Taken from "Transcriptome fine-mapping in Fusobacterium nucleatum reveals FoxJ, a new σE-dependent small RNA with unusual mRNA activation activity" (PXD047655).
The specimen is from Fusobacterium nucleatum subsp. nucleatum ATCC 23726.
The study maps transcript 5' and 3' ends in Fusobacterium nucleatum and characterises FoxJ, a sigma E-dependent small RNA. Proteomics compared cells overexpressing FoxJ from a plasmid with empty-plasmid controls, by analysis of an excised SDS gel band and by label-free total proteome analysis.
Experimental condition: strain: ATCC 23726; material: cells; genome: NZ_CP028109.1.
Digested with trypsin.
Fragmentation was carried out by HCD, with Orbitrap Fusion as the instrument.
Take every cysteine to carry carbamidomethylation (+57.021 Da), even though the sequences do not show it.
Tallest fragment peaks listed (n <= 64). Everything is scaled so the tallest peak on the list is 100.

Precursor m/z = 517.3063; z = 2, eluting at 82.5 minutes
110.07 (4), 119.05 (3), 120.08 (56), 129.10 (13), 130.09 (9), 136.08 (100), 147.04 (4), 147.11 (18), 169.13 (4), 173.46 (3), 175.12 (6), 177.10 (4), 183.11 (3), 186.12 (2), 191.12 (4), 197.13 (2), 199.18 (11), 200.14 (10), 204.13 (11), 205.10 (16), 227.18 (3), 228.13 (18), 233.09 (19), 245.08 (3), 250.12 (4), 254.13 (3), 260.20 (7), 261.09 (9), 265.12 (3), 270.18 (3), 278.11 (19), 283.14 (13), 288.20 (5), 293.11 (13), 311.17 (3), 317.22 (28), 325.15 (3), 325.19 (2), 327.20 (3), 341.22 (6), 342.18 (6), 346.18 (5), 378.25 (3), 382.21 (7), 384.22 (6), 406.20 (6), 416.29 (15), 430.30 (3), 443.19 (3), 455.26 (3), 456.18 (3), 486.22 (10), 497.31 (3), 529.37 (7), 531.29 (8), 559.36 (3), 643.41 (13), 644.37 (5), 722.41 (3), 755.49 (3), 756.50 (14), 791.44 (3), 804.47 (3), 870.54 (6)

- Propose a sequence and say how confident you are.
  1) YNINIVGIK 0.99

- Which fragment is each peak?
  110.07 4 ?
119.05 3 ?
120.08 56 ?
129.10 13 y1-H2O+
130.09 9 y1-NH3+
136.08 100 imm. Y
147.04 4 ?
147.11 18 y1+
169.13 4 ?
173.46 3 ?
175.12 6 ?
177.10 4 ?
183.11 3 ?
186.12 2 ?
191.12 4 ?
197.13 2 ?
199.18 11 ?
200.14 10 internal-NI-CO
204.13 11 ?
205.10 16 ?
227.18 3 ?
228.13 18 internal-NI
233.09 19 ?
245.08 3 ?
250.12 4 a2+
254.13 3 ?
260.20 7 y2+
261.09 9 b2-NH3+
265.12 3 ?
270.18 3 internal-IVG
278.11 19 b2+
283.14 13 ?
288.20 5 ?
293.11 13 ?
311.17 3 ?
317.22 28 y3+
325.15 3 ?
325.19 2 ?
327.20 3 internal-NIV
341.22 6 internal-INI
342.18 6 internal-NIN
346.18 5 ?
378.25 3 ?
382.21 7 ?
384.22 6 internal-NIVG
406.20 6 ?
416.29 15 y4+
430.30 3 ?
443.19 3 ?
455.26 3 internal-NINI
456.18 3 ?
486.22 10 ?
497.31 3 ?
529.37 7 y5+
531.29 8 ?
559.36 3 ?
643.41 13 y6+
644.37 5 ?
722.41 3 ?
755.49 3 ?
756.50 14 y7+
791.44 3 ?
804.47 3 ?
870.54 6 y8+

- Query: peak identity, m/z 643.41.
  m/z 643.41 is y6+: the last 6 residues (NIVGIK), charge 1+.

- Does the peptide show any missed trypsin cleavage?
  No, none.